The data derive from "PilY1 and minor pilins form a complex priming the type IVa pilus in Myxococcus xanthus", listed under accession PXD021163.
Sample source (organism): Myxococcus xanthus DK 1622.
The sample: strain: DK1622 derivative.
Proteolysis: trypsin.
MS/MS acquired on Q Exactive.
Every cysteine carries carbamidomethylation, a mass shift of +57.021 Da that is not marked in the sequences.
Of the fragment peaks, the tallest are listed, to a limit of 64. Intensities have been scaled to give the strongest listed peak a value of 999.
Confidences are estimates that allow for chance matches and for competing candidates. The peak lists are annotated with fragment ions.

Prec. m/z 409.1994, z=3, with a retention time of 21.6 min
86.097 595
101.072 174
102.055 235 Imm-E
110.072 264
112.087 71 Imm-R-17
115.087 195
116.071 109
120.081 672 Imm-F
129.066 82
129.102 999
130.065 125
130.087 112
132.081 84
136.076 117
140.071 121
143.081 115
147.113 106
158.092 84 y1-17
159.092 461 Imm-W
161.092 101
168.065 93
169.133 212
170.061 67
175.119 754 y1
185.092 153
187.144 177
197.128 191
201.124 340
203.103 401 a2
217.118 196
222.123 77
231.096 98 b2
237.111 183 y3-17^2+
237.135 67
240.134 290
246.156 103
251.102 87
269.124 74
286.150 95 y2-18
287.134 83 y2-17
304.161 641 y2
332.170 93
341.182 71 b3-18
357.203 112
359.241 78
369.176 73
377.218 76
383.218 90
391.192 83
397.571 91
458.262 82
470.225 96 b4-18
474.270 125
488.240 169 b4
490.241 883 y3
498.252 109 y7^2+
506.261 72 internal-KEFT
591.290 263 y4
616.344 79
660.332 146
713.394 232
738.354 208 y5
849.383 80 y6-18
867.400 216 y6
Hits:
1. TEKEFTWER [secure]
Mods: none
Elemental formula: C55H80N14O18
Calculated monoisotopic mass: 1224.5775 Da
Error: -0.9 ppm
Explained intensity: 47%
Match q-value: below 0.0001
Protein match: S-adenosylmethionine synthase (metK, Q1CY83)
Residues: 362-370
Species: Myxococcus xanthus
Observed mass: 1224.576 Da
Probably mixed in: AAPVVQGEDLAR [z=3] - 143.081 = b2; 240.134 = b3; 246.156 = y2; 359.241 = y3; 474.270 = y4; 660.332 = y6